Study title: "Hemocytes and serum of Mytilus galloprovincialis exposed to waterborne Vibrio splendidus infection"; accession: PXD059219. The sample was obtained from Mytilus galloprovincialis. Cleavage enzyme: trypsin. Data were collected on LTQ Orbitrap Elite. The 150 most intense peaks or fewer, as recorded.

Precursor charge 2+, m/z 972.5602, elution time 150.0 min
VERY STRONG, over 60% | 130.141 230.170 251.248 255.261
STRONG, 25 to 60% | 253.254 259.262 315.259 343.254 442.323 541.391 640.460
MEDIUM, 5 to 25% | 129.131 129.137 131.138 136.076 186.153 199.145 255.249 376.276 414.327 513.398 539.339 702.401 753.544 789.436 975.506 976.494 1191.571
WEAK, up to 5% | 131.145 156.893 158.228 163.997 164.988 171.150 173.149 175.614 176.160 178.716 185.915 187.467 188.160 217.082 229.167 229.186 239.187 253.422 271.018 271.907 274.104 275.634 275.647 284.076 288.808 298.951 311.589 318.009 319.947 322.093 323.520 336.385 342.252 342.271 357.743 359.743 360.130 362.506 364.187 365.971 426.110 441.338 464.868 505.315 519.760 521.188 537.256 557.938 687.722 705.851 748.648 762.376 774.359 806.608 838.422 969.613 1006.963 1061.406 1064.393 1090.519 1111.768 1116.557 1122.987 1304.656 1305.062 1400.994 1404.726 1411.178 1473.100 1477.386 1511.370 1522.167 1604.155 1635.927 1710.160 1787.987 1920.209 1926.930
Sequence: [TMT6plex]-IVVVITDGESYYK[TMT6plex]
Posterior probability: 99%
Mods: a TMT 6/10/11-plex tag on the N-terminus and a TMT 6/10/11-plex tag on K13 | Error: +1.9 ppm | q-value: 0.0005 | Taxon: Mytilus galloprovincialis | Measured neutral mass: 1943.106 Da
Peak labels: 129.131 [tag reporter] | 129.137 [tag reporter] | 130.141 [tag reporter] | 131.138 [tag reporter] | 131.145 [tag reporter] | 136.076 [immonium Y] | 230.170 [tag ion] | 274.104 [int TDG] | 315.259 [a1+] | 343.254 [b1+] | 376.276 [y1+] | 414.327 [a2+] | 442.323 [b2+] | 513.398 [a3+] | 537.256 [y7-NH3++] | 539.339 [y2+] | 541.391 [b3+] | 640.460 [b4+] | 702.401 [y3+] | 753.544 [b5+] | 789.436 [y4+] | 969.613 [b7+] | 975.506 [y6+] | 1090.519 [y7+] | 1191.571 [y8+] | 1304.656 [y9+]